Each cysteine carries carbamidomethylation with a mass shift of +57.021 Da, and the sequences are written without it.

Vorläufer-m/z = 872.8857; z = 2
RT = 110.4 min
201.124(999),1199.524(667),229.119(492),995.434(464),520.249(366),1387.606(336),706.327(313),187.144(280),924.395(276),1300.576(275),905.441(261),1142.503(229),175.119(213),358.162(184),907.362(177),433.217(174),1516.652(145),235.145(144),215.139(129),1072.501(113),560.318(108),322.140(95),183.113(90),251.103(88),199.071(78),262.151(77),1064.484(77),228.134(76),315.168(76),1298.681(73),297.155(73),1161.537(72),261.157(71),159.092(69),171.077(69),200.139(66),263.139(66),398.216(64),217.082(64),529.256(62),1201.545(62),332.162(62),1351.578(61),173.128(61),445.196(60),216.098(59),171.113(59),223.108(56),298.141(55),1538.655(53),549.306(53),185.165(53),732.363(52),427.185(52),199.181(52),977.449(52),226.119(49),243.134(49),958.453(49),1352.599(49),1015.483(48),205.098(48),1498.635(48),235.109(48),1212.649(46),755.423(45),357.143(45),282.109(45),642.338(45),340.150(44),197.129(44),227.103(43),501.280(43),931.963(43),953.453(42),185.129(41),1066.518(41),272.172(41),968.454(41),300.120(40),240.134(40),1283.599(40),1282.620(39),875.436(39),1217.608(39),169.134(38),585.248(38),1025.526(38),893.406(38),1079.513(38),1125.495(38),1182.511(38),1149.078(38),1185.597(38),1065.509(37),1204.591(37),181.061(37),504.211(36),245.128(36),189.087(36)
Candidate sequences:
  DIESTGFAW[Dioxidation]WSGNSR | 0.90
PTMs: dioxidation on W9; Monoisotopic mass: 1743.7489 Da; Share of listed intensity explained: 59%; Backbone bonds with an ion: 12 of 14; Residues the ladder does not order: D1-I2, G12-N13
What each peak is: [(201.12, "a2"), (1199.52, "y10"), (229.12, "b2"), (995.43, "y8"), (520.25, "y5"), (1387.61, "y12"), (706.33, "y6"), (924.40, "y7"), (1300.58, "y11"), (1142.50, "y9"), (175.12, "y1"), (358.16, "b3"), (907.36, "y7-NH3"), (433.22, "y4"), (1516.65, "y13"), (215.14, "internal IE-CO"), (199.07, "internal ES-H2O"), (262.15, "y2"), (159.09, "imm(W)"), (171.08, "internal ST-H2O"), (217.08, "internal ES"), (445.20, "b4"), (427.19, "b4-H2O"), (243.13, "internal IE"), (205.10, "internal GF"), (1498.64, "y13-H2O"), (340.15, "b3-H2O"), (585.25, "b6-H2O"), (245.13, "y2-NH3"), (189.09, "internal ST")]

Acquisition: Proteins were cut into peptides with trypsin. Acquisition was done on Q Exactive.